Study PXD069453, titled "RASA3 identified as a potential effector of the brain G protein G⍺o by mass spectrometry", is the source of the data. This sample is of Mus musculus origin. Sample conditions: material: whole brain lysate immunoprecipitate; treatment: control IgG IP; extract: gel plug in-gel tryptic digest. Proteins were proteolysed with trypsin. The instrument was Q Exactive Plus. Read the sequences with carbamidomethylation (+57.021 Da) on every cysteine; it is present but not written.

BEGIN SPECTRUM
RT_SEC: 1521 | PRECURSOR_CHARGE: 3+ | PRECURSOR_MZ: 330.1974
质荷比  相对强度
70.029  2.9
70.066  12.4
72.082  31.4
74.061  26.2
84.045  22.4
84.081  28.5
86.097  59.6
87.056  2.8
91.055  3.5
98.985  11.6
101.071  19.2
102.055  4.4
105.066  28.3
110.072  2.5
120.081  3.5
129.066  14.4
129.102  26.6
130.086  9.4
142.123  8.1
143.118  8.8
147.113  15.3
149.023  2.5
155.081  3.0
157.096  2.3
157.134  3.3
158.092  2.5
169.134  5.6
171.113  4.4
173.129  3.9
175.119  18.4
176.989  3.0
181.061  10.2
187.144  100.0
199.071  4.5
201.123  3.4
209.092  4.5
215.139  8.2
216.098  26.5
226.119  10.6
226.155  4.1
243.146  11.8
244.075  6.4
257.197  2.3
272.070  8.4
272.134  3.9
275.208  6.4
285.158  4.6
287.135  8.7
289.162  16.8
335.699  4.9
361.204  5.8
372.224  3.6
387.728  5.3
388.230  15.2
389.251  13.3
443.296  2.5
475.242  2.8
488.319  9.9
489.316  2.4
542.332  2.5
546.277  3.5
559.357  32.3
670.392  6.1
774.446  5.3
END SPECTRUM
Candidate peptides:
- TISQAVNKK - 99%
Mods: none; Error: -0.9 ppm; Species: Mus musculus; Measured neutral mass: 987.570 Da
Explained peaks: 72.082 = V immonium; 74.061 = y1++; 84.045 = Q-NH3 immonium; 84.081 = K-NH3 immonium; 86.097 = L/I immonium; 87.056 = N immonium; 101.071 = Q immonium; 129.102 = y1-H2O+; 130.086 = y1-NH3+; 143.118 = AV-CO internal; 147.113 = y1+; 171.113 = AV internal; 173.129 = IS-CO internal; 187.144 = a2+; 201.123 = IS internal; 215.139 = b2+; 216.098 = SQ internal; 243.146 = NK internal; 257.197 = y2-H2O+; 275.208 = y2+; 285.158 = AVN internal; 287.135 = SQA internal; 335.699 = y6-NH3++; 372.224 = y3-NH3+; 387.728 = y7++; 389.251 = y3+; 488.319 = y4+; 542.332 = y5-NH3+; 559.357 = y5+; 670.392 = y6-NH3+; 774.446 = y7+